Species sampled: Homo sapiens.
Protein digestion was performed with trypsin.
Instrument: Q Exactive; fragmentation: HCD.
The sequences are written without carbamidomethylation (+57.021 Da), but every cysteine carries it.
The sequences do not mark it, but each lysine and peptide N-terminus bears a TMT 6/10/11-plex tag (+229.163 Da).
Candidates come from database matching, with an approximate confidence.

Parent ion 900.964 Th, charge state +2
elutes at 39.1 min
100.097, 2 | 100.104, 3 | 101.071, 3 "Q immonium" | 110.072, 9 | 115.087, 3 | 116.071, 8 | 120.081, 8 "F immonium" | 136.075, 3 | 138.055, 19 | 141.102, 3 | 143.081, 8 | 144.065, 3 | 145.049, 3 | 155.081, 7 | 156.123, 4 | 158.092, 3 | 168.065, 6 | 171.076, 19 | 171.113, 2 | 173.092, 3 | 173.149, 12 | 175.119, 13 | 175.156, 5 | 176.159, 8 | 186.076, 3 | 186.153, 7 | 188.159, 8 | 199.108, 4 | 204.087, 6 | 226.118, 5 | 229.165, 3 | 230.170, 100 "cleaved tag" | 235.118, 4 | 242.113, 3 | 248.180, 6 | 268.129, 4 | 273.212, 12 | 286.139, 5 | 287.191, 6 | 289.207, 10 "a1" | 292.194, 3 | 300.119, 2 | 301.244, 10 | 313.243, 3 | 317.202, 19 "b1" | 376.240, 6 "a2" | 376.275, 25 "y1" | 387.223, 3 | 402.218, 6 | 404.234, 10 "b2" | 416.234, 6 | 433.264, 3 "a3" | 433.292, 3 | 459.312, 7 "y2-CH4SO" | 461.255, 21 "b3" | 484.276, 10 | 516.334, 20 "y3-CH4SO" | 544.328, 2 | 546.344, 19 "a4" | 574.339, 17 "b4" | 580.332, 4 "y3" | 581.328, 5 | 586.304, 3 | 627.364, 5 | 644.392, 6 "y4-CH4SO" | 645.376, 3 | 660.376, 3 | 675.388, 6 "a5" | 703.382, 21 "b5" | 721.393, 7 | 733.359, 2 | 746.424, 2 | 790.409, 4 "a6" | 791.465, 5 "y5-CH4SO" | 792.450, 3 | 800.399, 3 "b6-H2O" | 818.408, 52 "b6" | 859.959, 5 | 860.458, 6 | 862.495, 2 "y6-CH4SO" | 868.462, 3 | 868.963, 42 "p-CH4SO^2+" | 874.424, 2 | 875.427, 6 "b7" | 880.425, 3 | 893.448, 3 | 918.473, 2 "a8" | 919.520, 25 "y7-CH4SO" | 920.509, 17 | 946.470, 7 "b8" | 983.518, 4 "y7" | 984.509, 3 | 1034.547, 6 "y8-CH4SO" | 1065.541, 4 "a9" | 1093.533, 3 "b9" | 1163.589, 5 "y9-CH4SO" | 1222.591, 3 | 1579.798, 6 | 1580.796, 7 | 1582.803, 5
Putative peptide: SSGIEN[Deamidated]GAFQGM[Oxidation]K
Posterior probability: 0.99
Modifications: deamidation on N6 and oxidation on M12; Theoretical neutral mass: 1799.9129 Da; Share of listed intensity explained: 57%; Backbone bonds with an ion: 11 of 12; Protein: Decorin (DCN, P07585); Organism: Homo sapiens; Measured neutral mass: 1799.913 Da